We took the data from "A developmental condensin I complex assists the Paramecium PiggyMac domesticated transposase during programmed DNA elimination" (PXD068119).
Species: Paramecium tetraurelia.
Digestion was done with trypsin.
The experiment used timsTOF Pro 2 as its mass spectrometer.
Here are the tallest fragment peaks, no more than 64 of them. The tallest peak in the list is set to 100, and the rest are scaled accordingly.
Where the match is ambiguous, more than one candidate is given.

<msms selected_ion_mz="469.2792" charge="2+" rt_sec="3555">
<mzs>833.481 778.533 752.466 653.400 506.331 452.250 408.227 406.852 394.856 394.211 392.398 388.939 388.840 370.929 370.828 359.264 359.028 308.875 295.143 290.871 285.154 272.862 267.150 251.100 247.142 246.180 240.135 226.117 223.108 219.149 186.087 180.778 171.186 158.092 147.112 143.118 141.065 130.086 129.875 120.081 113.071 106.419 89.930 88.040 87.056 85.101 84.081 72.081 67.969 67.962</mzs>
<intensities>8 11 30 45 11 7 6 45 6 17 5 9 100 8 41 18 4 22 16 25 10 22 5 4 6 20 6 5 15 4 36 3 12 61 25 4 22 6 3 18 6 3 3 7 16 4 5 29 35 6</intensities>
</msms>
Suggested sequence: NAVFFIVK
Estimated confidence: 0.99
Precursor error: +0.6 ppm
Share of listed intensity explained: 42%
Bonds covered: 6 of 7
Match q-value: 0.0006
Neutral mass: 936.544 Da
Order taken from the database: N1-A2
Assigned peaks: immonium V at 72.081 | immonium K-NH3 at 84.081 | a1 at 87.056 | immonium F at 120.081 | y1-NH3 at 130.086 | y1 at 147.112 | a2 at 158.092 | b2 at 186.087 | y2 at 246.180 | b3 at 285.154 | y3 at 359.264 | int. VFF at 394.211 | int. FFI at 408.227 | y4 at 506.331 | y5 at 653.400 | y6 at 752.466